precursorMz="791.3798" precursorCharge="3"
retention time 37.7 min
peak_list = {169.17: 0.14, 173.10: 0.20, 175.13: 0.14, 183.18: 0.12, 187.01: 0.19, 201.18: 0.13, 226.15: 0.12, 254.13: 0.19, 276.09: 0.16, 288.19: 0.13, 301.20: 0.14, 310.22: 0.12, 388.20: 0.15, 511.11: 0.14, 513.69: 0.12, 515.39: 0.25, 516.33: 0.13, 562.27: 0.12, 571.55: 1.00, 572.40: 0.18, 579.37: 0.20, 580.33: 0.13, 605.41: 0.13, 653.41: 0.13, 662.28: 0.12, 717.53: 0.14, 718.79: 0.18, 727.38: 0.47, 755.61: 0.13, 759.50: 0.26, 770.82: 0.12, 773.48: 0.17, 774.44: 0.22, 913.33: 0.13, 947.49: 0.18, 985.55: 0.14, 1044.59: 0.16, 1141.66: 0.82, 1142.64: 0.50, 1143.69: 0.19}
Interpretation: EAAGEGPVLYEDPPDQKTSPSGK
Chance of being right: 0.90
Close rivals: none found
Mods: none
Formula: C102H158N26O39
Theoretical neutral mass: 2371.1179 Da
Bonds covered: 7 of 22
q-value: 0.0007
Source protein: DNA repair nuclease/redox regulator APEX1 (Apex1, P28352)
Residues: 35-57
Organism: Mus musculus
Order taken from the database: E1-A2, A3-G6, P7-D12, Q16-S19, P20-K23
Fragment annotation:
571.55  y11++
1141.66  y11
1142.64  y11 M+1
515.39  b6
173.10  a2
254.13  b3-H2O
947.49  y9
1044.59  y10
388.20  y4
301.20  a4
201.18  b2
770.82  b15++
183.18  b2-H2O

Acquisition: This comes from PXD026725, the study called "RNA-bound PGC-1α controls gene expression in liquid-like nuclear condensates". Taxonomy: Mus musculus. Proteins were digested with trypsin. Low-resolution MS/MS; allow 0.5 m/z on fragment masses.